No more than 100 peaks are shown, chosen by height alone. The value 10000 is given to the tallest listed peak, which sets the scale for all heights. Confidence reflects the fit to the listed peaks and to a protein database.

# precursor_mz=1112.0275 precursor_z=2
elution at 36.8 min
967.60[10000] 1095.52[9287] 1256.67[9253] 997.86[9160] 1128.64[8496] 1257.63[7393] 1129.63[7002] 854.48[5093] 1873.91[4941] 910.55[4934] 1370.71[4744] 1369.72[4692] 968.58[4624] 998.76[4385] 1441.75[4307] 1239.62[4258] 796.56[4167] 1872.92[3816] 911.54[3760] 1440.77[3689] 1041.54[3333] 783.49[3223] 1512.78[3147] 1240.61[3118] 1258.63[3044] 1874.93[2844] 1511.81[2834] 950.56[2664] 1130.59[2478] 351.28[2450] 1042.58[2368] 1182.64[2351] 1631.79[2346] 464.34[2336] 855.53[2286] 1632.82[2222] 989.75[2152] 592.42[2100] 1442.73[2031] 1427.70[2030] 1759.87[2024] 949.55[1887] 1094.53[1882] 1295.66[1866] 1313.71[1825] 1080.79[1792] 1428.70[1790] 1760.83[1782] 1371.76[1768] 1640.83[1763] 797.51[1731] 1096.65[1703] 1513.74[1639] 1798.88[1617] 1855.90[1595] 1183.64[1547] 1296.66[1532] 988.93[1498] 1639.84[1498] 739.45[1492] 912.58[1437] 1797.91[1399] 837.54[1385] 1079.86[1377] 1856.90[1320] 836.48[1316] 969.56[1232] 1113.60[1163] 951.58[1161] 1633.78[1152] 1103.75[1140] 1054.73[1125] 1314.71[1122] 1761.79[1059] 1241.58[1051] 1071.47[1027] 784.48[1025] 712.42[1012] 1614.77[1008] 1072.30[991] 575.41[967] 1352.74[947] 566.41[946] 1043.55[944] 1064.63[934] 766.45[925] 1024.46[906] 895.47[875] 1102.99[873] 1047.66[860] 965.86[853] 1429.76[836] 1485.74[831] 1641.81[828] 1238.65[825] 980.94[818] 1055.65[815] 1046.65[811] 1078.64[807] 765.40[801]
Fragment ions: y_3 +GM(+15.99)K at 351.28; y_4 +I at 464.34; y_5 +Q at 592.42; y_6 +F at 739.45; y_7 +G at 796.56; y_8 +N at 910.55; y_9 +M at 1041.54; y_10 +S at 1128.64; y_11 +Q at 1256.67; y_12 +I at 1369.72; y_13 +A at 1440.77; y_14 +A at 1511.81; y_15 +Q at 1639.84; y_17 +SA at 1797.91; y_19^2 +PV at 997.86; y_20^2 +N at 1054.73; b_7 at 712.42; b_8 +A at 783.49; b_9 +A at 854.48; b_10 +I at 967.60; b_11 +Q at 1095.52; b_12 +S at 1182.64; b_13 +M at 1313.71; b_14 +N at 1427.70; b_16 +GF at 1631.79; b_17 +Q at 1759.87; b_18 +I at 1872.92; y_5-NH3 at 575.41; y_11-H2O at 1238.65; y_11-NH3 at 1239.62; y_12-NH3 at 1352.74; b_6-H2O at 566.41; b_8-H2O at 765.40; b_8-NH3 at 766.45; b_9-H2O at 836.48; b_9-NH3 at 837.54; b_10-H2O at 949.55; b_10-NH3 at 950.56; b_11-NH3 at 1078.64; b_13-H2O at 1295.66; b_16-NH3 at 1614.77; b_18-NH3 at 1855.90; p-H2O^2 at 1102.99; b_8 13C at 784.48; y_7 13C at 797.51; b_9 13C at 855.53; b_10-NH3 13C at 951.58; b_10 13C at 968.58; y_9 13C at 1042.58; b_11 13C at 1096.65; y_10 13C at 1129.63; b_12 13C at 1183.64; y_11-NH3 13C at 1240.61; y_11 13C at 1257.63; b_13 13C at 1314.71; y_12 13C at 1370.71; b_14 13C at 1428.70; y_14 13C at 1512.78; b_16 13C at 1632.82; y_15 13C at 1640.83; b_17 13C at 1760.83; y_17 13C at 1798.88; b_18-NH3 13C at 1856.90; b_18 13C at 1873.91
Match: DNPVSAQAAIQSMNGFQIGM(+15.99)K
Estimated confidence: 99%
Could also be: nothing close
PTMs: oxidation on M20
Formula: C93H151N27O32S2
Mass error: -2.5 ppm
Explained intensity: 77%
Bond coverage: 16 of 20
Protein's organism: Homo sapiens
Order not fixed by the main ion series: P3-V4, S5-A6, G19-K21

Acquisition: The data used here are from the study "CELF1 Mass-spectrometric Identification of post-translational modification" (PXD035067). The biological material was derived from Homo sapiens. Conditions of this sample: strain: MCF-10A; material: cells, GFP-CELF1 immunoprecipitate gel band; genotype: overexpression of GFP-tagged wild-type CELF1; extract: trypsin digest. Cleavage enzyme: trypsin. The spectra come from Orbitrap Fusion Lumos, and fragmentation was by CID. Fragment masses are of low resolution, good to about 0.5 m/z.